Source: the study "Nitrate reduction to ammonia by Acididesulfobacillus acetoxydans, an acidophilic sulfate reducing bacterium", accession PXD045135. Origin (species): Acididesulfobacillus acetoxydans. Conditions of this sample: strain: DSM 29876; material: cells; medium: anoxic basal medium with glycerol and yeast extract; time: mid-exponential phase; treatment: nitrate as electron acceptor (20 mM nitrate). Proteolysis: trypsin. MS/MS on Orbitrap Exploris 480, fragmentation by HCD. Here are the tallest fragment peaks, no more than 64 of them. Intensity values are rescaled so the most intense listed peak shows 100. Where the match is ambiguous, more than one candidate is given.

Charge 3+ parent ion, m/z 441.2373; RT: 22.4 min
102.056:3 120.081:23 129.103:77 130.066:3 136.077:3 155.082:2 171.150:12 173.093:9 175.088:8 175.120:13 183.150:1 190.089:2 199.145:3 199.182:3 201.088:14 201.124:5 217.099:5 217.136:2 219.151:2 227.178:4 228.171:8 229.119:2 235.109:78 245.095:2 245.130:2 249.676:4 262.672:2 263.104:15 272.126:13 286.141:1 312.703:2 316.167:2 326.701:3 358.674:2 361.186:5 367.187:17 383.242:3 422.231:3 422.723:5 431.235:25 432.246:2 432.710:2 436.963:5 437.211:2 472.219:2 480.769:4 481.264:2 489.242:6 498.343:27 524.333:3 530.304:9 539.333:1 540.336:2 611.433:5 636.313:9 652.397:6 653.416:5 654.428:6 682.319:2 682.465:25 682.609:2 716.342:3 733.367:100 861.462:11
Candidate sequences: {"DFVVKPFQADR": "99%"}
PTMs: none
Molecular formula: C61H92N16O17
Monoisotopic mass: 1320.6826 Da
Explained intensity: 57%
Bond coverage: 8 of 10
Organism: Acididesulfobacillus acetoxydans
Stretches of unproven order: D1-F2, A9-D10
Interpreted peaks:
- y1, 175.120
- y3, 361.186
- y4, 489.242
- y5, 636.313
- y6, 733.367
- y6++, 367.187
- y7, 861.462
- y7++, 431.235
- y8++, 480.769
- y9++, 530.304
- b2, 263.104
- b8++, 481.264
- y4-NH3, 472.219
- y6-NH3, 716.342
- y6-NH3++, 358.674
- y7-H2O++, 422.231
- y7-NH3++, 422.723
- b2-H2O, 245.095
- a2, 235.109
- int(VV-CO), 171.150
- int(VV), 199.145
- int(PF-CO), 217.136
- int(VK), 228.171
- int(PF), 245.130
- imm(F), 120.081